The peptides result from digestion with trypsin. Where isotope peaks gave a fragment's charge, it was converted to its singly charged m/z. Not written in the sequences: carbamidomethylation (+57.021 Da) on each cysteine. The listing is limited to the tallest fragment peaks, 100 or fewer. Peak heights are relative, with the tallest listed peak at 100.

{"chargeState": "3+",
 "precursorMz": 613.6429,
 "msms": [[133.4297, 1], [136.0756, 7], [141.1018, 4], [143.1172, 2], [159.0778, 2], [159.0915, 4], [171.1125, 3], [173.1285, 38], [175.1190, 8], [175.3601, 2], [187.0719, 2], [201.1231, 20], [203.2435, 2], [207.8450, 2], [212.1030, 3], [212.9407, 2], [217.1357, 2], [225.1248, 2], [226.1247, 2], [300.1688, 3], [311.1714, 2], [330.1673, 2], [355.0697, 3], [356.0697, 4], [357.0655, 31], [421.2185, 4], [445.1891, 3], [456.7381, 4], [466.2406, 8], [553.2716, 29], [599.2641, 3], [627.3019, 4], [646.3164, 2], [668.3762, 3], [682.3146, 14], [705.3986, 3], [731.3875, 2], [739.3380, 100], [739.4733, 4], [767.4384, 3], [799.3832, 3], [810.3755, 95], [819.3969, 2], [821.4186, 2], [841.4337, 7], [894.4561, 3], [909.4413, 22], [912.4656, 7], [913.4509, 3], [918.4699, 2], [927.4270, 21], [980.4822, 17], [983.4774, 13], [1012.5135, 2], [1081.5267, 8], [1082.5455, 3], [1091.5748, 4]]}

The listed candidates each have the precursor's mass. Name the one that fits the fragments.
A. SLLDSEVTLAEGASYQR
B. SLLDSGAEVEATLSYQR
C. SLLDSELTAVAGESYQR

C

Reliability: high, 99%
Peak assignments: 175.1190 -> y1; 466.2406 -> y3; 553.2716 -> y4; 682.3146 -> y5; 739.3380 -> y6; 810.3755 -> y7; 909.4413 -> y8; 980.4822 -> y9; 1081.5267 -> y10; 201.1231 -> b2; 627.3019 -> b6-H2O; 841.4337 -> b8-H2O; 912.4656 -> b9-H2O; 173.1285 -> a2; 143.1172 -> int. AV-CO; 159.0778 -> int. GE-CO; 171.1125 -> int. AV; 187.0719 -> int. GE; 330.1673 -> int. SEL; 445.1891 -> int. LDSE; 136.0756 -> imm. Y